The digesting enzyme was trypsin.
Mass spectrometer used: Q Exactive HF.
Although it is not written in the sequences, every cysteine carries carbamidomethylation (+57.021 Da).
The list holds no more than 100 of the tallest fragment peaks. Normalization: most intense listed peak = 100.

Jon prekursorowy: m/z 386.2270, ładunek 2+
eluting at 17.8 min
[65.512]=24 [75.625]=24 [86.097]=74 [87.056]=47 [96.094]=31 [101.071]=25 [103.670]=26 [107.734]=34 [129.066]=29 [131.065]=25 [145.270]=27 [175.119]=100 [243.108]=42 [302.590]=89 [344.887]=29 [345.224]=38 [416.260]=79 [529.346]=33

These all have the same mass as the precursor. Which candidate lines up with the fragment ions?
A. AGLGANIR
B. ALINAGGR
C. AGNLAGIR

C, namely AGNLAGIR. Matched b and y ion counts: 2 for A, 1 for B and 6 for C.

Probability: 99%
Fragment assignments: 86.097 [imm. L/I]; 87.056 [imm. N]; 101.071 [a2]; 129.066 [b2]; 175.119 [y1]; 243.108 [b3]; 345.224 [y3]; 416.260 [y4]; 529.346 [y5]